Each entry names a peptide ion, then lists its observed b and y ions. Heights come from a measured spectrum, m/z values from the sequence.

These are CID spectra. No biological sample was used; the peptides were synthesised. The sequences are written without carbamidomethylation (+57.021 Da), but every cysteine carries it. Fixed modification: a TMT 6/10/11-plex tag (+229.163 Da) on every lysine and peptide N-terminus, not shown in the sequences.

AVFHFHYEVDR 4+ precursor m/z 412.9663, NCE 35
    175.119 (18) y1
    195.111 (1) y3²⁺
    273.465 (3) y6³⁺
    290.146 (14) y2
    301.207 (8) b1
    323.515 (17) b6³⁺
    341.164 (44) y5²⁺
    342.705 (23) b4²⁺
    368.174 (52) y8³⁺
    377.869 (11) b7³⁺
    389.214 (83) y3
    400.276 (43) b2
    416.239 (5) b5²⁺
    420.884 (46) b8³⁺
    450.219 (1) y10³⁺
    453.906 (9) b9³⁺
    483.227 (52) y7²⁺
    484.769 (100) b6²⁺
    492.249 (28) b10³⁺
    518.257 (47) y4
    547.344 (39) b3
    551.757 (57) y8²⁺
    566.300 (16) b7²⁺
    625.291 (5) y9²⁺
    630.822 (11) b8²⁺
    680.356 (2) b9²⁺
    681.320 (20) y5
    684.403 (7) b4
    818.379 (5) y6
    831.471 (20) b5
    965.448 (1) y7

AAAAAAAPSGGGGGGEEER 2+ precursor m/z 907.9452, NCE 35
    301.207 (4) b1
    304.162 (11) y2
    372.244 (15) b2
    433.204 (7) y3
    443.282 (25) b3
    514.319 (34) b4
    544.734 (2) y12²⁺
    562.247 (3) y4
    580.252 (2) y13²⁺
    585.356 (56) b5
    615.771 (1) y14²⁺
    619.268 (3) y5
    656.393 (61) b6
    676.290 (2) y6
    727.430 (73) b7
    733.311 (1) y7
    790.333 (9) y8
    968.536 (4) b10
    991.408 (5) y11
    1025.558 (3) b11
    1082.579 (4) b12
    1088.460 (100) y12
    1139.601 (1) b13
    1159.497 (54) y13
    1230.535 (16) y14
    1301.572 (21) y15
    1372.609 (13) y16
    1382.686 (2) b16
    1443.646 (11) y17
    1511.729 (2) b17
    1514.683 (12) y18
    1640.771 (14) b18

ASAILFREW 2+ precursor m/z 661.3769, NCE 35
    205.097 (3) y1
    301.207 (17) b1
    334.140 (3) y2
    388.239 (16) b2
    459.276 (33) b3
    490.241 (6) y3
    494.811 (100) b7²⁺
    559.332 (76) b8²⁺
    572.361 (66) b4
    637.309 (14) y4
    685.445 (68) b5
    750.393 (23) y5
    832.513 (28) b6
    863.477 (19) y6
    934.515 (18) y7
    988.614 (1) b7
    1021.547 (45) y8
    1117.657 (1) b8

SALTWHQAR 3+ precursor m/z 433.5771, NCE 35
    175.119 (15) y1
    187.611 (6) y3²⁺
    246.156 (16) y2
    256.140 (63) y4²⁺
    317.202 (1) b1
    349.180 (41) y5²⁺
    374.215 (74) y3
    388.239 (14) b2
    399.704 (18) y6²⁺
    456.246 (2) y7²⁺
    463.258 (23) b6²⁺
    491.764 (5) y8²⁺
    501.323 (37) b3
    511.274 (100) y4
    527.288 (23) b7²⁺
    562.806 (8) b8²⁺
    602.371 (72) b4
    697.353 (21) y5
    788.450 (22) b5
    798.401 (3) y6

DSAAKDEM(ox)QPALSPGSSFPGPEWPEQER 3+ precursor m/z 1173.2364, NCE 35
    345.197 (4) b1
    432.220 (6) y3
    466.284 (2) b5²⁺
    503.266 (2) b3
    523.798 (29) b6²⁺
    535.749 (1) y8²⁺
    561.263 (1) y4
    574.303 (4) b4
    588.319 (7) b7²⁺
    612.786 (7) y10²⁺
    658.315 (33) y5
    661.837 (3) b8²⁺
    686.320 (5) y11²⁺
    725.866 (21) b9²⁺
    774.392 (4) b10²⁺
    801.863 (3) y14²⁺
    809.911 (18) b11²⁺
    844.395 (30) y6
    850.389 (24) y15²⁺
    866.453 (24) b12²⁺
    893.905 (8) y16²⁺
    909.969 (35) b13²⁺
    931.561 (4) b5
    950.447 (2) y17²⁺
    958.495 (2) b14²⁺
    973.437 (1) y7
    985.966 (1) y18²⁺
    987.006 (3) b15²⁺
    1030.522 (8) b16²⁺
    1034.492 (12) y19²⁺
    1046.588 (13) b6
    1070.490 (11) y8
    1074.038 (9) b17²⁺
    1098.521 (4) y20²⁺
    1127.512 (11) y9
    1147.572 (49) b18²⁺
    1175.631 (2) b7
    1196.099 (3) b19²⁺
    1224.564 (100) y10
    1236.560 (2) y22²⁺
    1322.666 (4) b8
    1337.657 (26) b22²⁺
    1371.633 (11) y11
    1430.697 (23) b23²⁺
    1450.725 (14) b9
    1458.665 (9) y12
    1479.223 (1) b24²⁺
    1508.221 (3) y25²⁺
    1543.745 (8) y26²⁺
    1545.697 (5) y13
    1547.778 (2) b10
    1587.256 (5) y27²⁺
    1602.718 (7) y14
    1607.774 (1) b26²⁺
    1618.815 (4) b11
    1672.295 (8) b27²⁺
    1699.771 (53) y15
    1731.899 (12) b12
    1786.803 (24) y16
    1818.931 (11) b13
    1899.887 (3) y17
    1970.924 (2) y18

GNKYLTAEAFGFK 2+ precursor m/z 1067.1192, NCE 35
    376.276 (44) y1
    523.344 (23) y2
    568.347 (5) b6²⁺
    580.366 (56) y3
    603.866 (5) b7²⁺
    606.845 (3) y9²⁺
    668.387 (20) b8²⁺
    703.906 (27) b9²⁺
    727.434 (61) y4
    758.492 (27) b3
    777.440 (11) b10²⁺
    798.471 (100) y5
    805.951 (23) b11²⁺
    867.006 (14) y11²⁺
    879.485 (9) b12²⁺
    921.556 (70) b4
    924.027 (17) y12²⁺
    927.514 (30) y6
    998.551 (42) y7
    1034.640 (100) b5
    1099.599 (64) y8
    1135.688 (36) b6
    1206.725 (35) b7
    1212.683 (36) y9
    1335.767 (88) b8
    1375.746 (26) y10
    1406.804 (53) b9
    1553.873 (39) b10
    1610.894 (20) b11
    1733.004 (8) y11
    1757.963 (32) b12
    1847.047 (3) y12